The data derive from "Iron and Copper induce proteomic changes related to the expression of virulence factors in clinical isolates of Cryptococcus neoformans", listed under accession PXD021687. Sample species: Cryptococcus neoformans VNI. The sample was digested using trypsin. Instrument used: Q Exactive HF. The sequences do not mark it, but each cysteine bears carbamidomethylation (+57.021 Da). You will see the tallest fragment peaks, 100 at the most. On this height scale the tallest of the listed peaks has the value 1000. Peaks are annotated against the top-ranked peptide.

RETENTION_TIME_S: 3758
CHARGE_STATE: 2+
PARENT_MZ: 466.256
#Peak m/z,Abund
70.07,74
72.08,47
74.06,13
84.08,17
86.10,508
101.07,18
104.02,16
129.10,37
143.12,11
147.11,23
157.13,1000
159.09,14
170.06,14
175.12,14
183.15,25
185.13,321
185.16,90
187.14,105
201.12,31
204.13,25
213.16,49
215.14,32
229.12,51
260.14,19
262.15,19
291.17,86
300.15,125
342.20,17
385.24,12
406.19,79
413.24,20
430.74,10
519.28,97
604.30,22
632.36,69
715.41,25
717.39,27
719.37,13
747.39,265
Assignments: 147.11: y(1)+ | 204.13: y(2)+ | 291.17: y(3)+ | 406.19: y(4)+ | 519.28: y(5)+ | 260.14: y(5)++ | 632.36: y(6)+ | 747.39: y(7)+ | 430.74: y(8)++ | 185.13: b(2)+ | 300.15: b(3)+ | 413.24: b(4)+ | 129.10: y(1)-H2O+ | 157.13: a(2)+ | 385.24: a(4)+ | 201.12: int. ID-CO | 229.12: int. ID | 342.20: int. IDL | 84.08: imm. K-NH3 | 86.10: imm. L/I
Matches:
  AIDLLDSGK [almost certain, 99%]
Monoisotopic mass: 930.5022 Da
Explained intensity: 82%
Bond coverage: 8 of 8
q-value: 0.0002
Observed mass: 930.497 Da